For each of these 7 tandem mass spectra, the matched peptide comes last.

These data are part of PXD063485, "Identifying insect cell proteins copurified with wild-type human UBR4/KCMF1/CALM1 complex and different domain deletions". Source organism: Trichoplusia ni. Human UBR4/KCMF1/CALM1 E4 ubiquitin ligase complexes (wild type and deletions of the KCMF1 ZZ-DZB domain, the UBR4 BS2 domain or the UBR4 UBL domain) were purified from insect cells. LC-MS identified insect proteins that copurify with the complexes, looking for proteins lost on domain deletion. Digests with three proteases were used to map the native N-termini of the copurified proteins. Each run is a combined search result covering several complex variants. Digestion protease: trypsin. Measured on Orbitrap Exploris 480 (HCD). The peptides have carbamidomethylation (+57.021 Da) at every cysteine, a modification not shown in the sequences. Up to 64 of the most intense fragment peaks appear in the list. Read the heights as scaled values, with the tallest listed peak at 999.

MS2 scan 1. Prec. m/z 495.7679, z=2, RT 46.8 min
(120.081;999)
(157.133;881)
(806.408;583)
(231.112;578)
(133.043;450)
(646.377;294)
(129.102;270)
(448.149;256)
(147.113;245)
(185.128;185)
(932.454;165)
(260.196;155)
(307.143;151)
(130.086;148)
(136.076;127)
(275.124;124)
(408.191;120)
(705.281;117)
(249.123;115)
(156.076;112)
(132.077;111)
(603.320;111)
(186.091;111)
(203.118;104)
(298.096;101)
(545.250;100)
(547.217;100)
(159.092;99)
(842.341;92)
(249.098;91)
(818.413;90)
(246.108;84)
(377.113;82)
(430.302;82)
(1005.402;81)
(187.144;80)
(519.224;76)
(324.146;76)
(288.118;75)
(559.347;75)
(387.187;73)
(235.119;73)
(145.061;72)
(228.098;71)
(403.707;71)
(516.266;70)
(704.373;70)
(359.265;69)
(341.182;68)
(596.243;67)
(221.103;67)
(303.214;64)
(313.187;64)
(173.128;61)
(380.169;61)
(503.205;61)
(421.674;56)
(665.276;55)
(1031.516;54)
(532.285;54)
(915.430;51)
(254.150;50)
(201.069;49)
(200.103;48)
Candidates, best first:
1. ALCSEAVLK	99%
Monoisotopic mass: 989.5216 Da
Intensity explained: 43%
Cleavages seen: 7 of 8
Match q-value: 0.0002
Protein match: ATPase family AAA domain-containing protein 2-like isoform X1 (LOC113497829, A0A7E5VYJ1)
Precursor neutral mass: 989.521 Da
Order not fixed by the main ion series: A1-L2
Fragment ions: 129.10: y(1)-H2O+, 130.09: y(1)-NH3+, 133.04: immonium C(cam), 147.11: y(1)+, 157.13: a(2)+, 185.13: b(2)+, 260.20: y(2)+, 288.12: internal-SEA, 359.27: y(3)+, 377.11: internal-CSE, 387.19: internal-SEAV, 403.71: y(7)++, 430.30: y(4)+, 448.15: internal-CSEA, 559.35: y(5)+, 646.38: y(6)+, 806.41: y(7)+

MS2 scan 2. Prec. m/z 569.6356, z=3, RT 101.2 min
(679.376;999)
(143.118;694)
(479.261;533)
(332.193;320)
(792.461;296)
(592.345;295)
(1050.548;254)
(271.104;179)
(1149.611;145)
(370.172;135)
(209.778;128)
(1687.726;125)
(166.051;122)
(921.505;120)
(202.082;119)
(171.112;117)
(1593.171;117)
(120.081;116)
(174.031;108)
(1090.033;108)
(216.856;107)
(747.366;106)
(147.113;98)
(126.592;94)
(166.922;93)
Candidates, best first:
1. GLNSSVVEEISLFGQK	99%
Monoisotopic mass: 1705.8887 Da
Intensity explained: 74%
Cleavages seen: 10 of 15
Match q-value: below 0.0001
Precursor neutral mass: 1705.885 Da
Order not fixed by the main ion series: G1-L2, N3-V6, G14-Q15
Fragment ions: 120.08: immonium F, 143.12: a(2)+, 147.11: y(1)+, 171.11: b(2)+, 202.08: internal-NS, 332.19: y(3)+, 479.26: y(4)+, 592.35: y(5)+, 679.38: y(6)+, 792.46: y(7)+, 921.51: y(8)+, 1050.55: y(9)+, 1149.61: y(10)+

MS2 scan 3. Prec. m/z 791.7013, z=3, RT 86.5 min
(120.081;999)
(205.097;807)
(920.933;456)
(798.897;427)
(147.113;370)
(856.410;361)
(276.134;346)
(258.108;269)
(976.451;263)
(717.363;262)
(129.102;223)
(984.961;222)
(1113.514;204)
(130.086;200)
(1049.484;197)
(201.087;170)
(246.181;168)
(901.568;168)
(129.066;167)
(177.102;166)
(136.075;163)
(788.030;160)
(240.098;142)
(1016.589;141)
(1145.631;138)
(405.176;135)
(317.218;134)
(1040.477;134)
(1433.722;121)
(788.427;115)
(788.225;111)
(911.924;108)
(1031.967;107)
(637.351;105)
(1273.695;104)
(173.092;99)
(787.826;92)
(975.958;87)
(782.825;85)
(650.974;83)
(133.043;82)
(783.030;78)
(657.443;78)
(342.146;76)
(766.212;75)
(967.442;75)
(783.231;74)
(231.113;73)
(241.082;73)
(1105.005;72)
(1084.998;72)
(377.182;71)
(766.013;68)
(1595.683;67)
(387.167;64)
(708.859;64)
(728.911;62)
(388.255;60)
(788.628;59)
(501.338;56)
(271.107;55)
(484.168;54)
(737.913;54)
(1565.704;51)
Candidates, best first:
1. FGAEQEDYCQEDLMRLAAVK	99%
Monoisotopic mass: 2372.0777 Da
Intensity explained: 83%
Cleavages seen: 18 of 19
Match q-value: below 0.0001
Protein match: Transcription initiation factor TFIID subunit 5 (LOC113506436, A0A7E5WY38)
Precursor neutral mass: 2372.082 Da
Order not fixed by the main ion series: L13-M14
Fragment ions: 120.08: immonium F, 129.07: internal-GA, 129.10: y(1)-H2O+, 130.09: y(1)-NH3+, 133.04: immonium C(cam), 136.08: immonium Y, 147.11: y(1)+, 173.09: internal-AE-CO, 177.10: a(2)+, 201.09: internal-AE, 205.10: b(2)+, 240.10: internal-EQ-H2O, 246.18: y(2)+, 258.11: internal-EQ, 276.13: b(3)+, 317.22: y(3)+, 377.18: a(4)+, 387.17: b(4)-H2O+, 388.26: y(4)+, 405.18: b(4)+, 501.34: y(5)+, 637.35: y(11)++, 657.44: y(6)+, 708.86: y(12)-NH3++, 717.36: y(12)++, 798.90: y(13)++, 856.41: y(14)++, 901.57: y(8)+, 911.92: y(15)-H2O++, 920.93: y(15)++, 975.96: y(16)-H2O++, 976.45: y(16)-NH3++, 984.96: y(16)++, 1016.59: y(9)+, 1040.48: y(17)-H2O++, 1049.48: y(17)++, 1085.00: y(18)++, 1113.51: y(19)++, 1145.63: y(10)+, 1273.70: y(11)+, 1433.72: y(12)+

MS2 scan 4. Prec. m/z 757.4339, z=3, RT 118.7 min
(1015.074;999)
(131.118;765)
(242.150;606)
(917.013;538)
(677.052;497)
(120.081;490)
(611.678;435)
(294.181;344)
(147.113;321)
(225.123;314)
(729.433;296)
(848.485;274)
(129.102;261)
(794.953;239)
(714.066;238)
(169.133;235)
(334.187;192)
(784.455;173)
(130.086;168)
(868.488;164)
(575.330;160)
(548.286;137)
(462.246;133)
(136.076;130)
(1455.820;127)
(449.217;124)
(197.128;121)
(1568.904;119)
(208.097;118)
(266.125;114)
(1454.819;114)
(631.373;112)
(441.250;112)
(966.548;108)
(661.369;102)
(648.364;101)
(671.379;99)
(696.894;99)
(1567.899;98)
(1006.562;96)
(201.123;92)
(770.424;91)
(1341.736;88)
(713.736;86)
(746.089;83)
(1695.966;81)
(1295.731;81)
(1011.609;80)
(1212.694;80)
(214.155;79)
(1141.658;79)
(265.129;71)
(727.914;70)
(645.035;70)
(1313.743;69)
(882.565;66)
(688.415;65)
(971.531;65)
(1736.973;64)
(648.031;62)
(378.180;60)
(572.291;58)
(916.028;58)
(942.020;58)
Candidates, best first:
1. LQPVHQILTLRTALNMFFK	99%
Monoisotopic mass: 2269.2769 Da
Intensity explained: 62%
Cleavages seen: 11 of 18
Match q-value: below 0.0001
Protein match: Coatomer subunit alpha (LOC113495443, A0A7E5VNQ1)
Precursor neutral mass: 2269.280 Da
Order not fixed by the main ion series: L1-Q2, T9-N15
Fragment ions: 120.08: immonium F, 129.10: y(1)-H2O+, 130.09: y(1)-NH3+, 147.11: y(1)+, 169.13: internal-PV-CO, 197.13: internal-PV, 214.16: a(2)+, 225.12: b(2)-NH3+, 242.15: b(2)+, 266.13: internal-HQ, 294.18: y(2)+, 334.19: internal-PVH, 441.25: y(3)+, 462.25: internal-QPVH, 572.29: y(4)+, 575.33: b(5)+, 677.05: y(17)+++, 688.42: internal-PVHQIL, 727.91: y(12)++, 784.46: y(13)++, 848.49: y(14)++, 917.01: y(15)++, 966.55: y(16)++, 1006.56: y(17)-NH3++, 1015.07: y(17)++, 1341.74: y(11)+, 1454.82: y(12)+, 1455.82: y(12)+ isotope, 1567.90: y(13)+, 1568.90: y(13)+ isotope, 1695.97: y(14)+

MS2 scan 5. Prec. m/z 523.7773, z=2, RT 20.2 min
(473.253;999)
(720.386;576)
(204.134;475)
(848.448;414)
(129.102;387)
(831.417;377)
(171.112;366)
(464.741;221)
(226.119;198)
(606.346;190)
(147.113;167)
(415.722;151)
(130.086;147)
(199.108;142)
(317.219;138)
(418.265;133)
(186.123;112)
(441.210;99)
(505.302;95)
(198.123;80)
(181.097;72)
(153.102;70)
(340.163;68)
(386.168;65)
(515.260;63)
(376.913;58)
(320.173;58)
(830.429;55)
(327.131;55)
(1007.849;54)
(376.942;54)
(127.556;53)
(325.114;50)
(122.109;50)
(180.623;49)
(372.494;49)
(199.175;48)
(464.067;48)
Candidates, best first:
1. TPQNTSTLGK	99%
Monoisotopic mass: 1045.5404 Da
Intensity explained: 88%
Cleavages seen: 9 of 9
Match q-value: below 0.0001
Protein match: Disks large homolog 5 (LOC113497825, A0A7E5VZ57)
Precursor neutral mass: 1045.540 Da
Order not fixed by the main ion series: none
Fragment ions: 129.10: y(1)-H2O+, 130.09: y(1)-NH3+, 147.11: y(1)+, 171.11: a(2)+, 181.10: b(2)-H2O+, 186.12: y(2)-H2O+, 198.12: internal-PQ-CO, 199.11: b(2)+, 204.13: y(2)+, 226.12: internal-PQ, 317.22: y(3)+, 340.16: internal-PQN, 415.72: y(8)-H2O++, 418.27: y(4)+, 441.21: b(4)+, 464.74: y(9)-NH3++, 473.25: y(9)++, 505.30: y(5)+, 515.26: precursor-NH3++, 606.35: y(6)+, 720.39: y(7)+, 830.43: y(8)-H2O+, 831.42: y(8)-NH3+, 848.45: y(8)+

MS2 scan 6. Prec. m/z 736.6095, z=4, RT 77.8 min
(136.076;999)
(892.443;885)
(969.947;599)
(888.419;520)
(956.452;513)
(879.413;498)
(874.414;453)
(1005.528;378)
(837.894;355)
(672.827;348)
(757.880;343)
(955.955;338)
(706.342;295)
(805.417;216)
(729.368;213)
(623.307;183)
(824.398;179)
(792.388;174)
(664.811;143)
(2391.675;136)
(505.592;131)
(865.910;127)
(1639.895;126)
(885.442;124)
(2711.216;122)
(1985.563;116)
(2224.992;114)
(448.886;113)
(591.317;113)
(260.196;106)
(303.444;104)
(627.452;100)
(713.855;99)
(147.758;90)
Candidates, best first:
1. QISARERNTCGAIGCTYISVDEAMLK	90%
Monoisotopic mass: 2942.4048 Da
Intensity explained: 65%
Cleavages seen: 11 of 25
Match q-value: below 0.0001
Protein match: Uncharacterized protein LOC113502899 isoform X1 (LOC113502899, A0A7E5WI57)
Precursor neutral mass: 2942.409 Da
Order not fixed by the main ion series: Q1-A12, E22-M24, L25-K26
Fragment ions: 136.08: immonium Y, 260.20: y(2)+, 448.89: b(12)+++, 505.59: b(14)+++, 591.32: y(5)+, 672.83: b(12)++, 706.34: y(6)+, 729.37: b(13)++, 757.88: b(14)++, 805.42: y(7)+, 837.89: b(15)++, 879.41: b(16)-H2O++, 888.42: b(16)++, 892.44: y(8)+, 969.95: b(17)++, 1005.53: y(9)+

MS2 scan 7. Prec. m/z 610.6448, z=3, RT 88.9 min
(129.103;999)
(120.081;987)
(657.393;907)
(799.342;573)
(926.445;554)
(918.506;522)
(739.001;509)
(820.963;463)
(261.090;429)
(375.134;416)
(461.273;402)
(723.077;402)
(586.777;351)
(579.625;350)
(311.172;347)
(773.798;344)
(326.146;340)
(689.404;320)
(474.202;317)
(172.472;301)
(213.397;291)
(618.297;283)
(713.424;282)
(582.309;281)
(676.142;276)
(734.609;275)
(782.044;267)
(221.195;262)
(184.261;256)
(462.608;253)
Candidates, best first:
1. MENVPNNIFNPVNISK	90%
Monoisotopic mass: 1828.9142 Da
Intensity explained: 50%
Cleavages seen: 7 of 15
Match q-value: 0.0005
Protein match: Arginine-glutamic acid dipeptide repeats protein (LOC113502148, A0A7E5WF69)
Precursor neutral mass: 1828.913 Da
Order not fixed by the main ion series: M1-E2, P5-N7, F9-N10, P11-V12, N13-K16
Fragment ions: 120.08: immonium F, 129.10: y(1)-H2O+, 261.09: b(2)+, 311.17: internal-NVP, 326.15: internal-PNN, 375.13: b(3)+, 461.27: y(4)+, 474.20: b(4)+, 657.39: y(6)+, 799.34: b(7)+, 918.51: y(8)+